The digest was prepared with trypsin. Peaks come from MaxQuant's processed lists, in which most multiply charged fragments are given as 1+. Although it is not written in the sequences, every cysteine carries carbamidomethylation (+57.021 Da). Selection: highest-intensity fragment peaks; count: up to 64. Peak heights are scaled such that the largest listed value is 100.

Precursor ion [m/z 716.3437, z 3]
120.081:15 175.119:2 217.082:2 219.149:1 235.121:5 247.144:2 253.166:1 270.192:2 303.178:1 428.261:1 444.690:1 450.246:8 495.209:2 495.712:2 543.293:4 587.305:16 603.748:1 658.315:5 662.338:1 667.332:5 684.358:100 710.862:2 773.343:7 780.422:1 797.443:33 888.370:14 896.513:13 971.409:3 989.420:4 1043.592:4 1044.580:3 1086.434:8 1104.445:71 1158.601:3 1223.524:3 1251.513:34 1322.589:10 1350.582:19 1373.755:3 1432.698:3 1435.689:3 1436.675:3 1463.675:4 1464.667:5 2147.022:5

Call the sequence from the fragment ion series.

Precursor: m/z 716.3437; charge: 3+; neutral mass: 2146.009 Da.

Starting from water plus a proton (19.018), the y series reads from the C-terminus:
y1 175.119: +156.101 = R
y2 303.178: +128.059 = Q
y3 450.246: +147.068 = F
y4 587.305: +137.059 = H
y5 684.358: +97.053 = P
y6 797.443: +113.085 = L/I
y7 896.513: +99.070 = V
y9 1158.601: +262.088 = a gap that may be D + F, or M + M (this step gives no order)
Last y ion to whole peptide (MH+): 988.42 = a gap (residues unknown)

b ions: N-terminus first, starting mass one proton (1.007):
b2 270.192: +269.185 = a gap that may be L/I + R (this step gives no order)
b4 428.261: +158.069 = a gap that may be A + S, or G + T (this step gives no order)
b5 543.293: +115.032 = D
b6 658.315: +115.022 = D
b7 773.343: +115.028 = D
b8 888.370: +115.027 = D
b9 989.420: +101.050 = T
b10 1104.445: +115.025 = D
b11 1251.513: +147.068 = F
b12 1350.582: +99.069 = V
b13 1463.675: +113.093 = L/I

Putting the steps together: [gap 269.185][gap 158.069]DDDDTDFVLPHFQR. This is not a full sequence. I and L are not distinguished.

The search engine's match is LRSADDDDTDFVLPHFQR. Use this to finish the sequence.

269.185: LR, 269.185 by calculation
158.069: SA, 158.069 by calculation
The peptide's calculated mass is 2146.008 Da.

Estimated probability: 0.99
Assigned peaks:
imm F 120.081
y1 175.119
internal DT 217.082
internal FV-CO 219.149
internal PH 235.121
internal FV 247.144
b2-NH3 253.166
b2 270.192
y2 303.178
b4 428.261
b8++ 444.690
y3 450.246
b9++ 495.209
b9++ iso1 495.712
b5 543.293
y4 587.305
b6 658.315
y5-NH3 667.332
y5 684.358
b7 773.343
y6-NH3 780.422
y6 797.443
b8 888.370
y7 896.513
b9-H2O 971.409
b9 989.420
b10-H2O 1086.434
b10 1104.445
y9 1158.601
a11 1223.524
b11 1251.513
a12 1322.589
b12 1350.582
b13 1463.675
b13 iso1 1464.667
prec 2147.022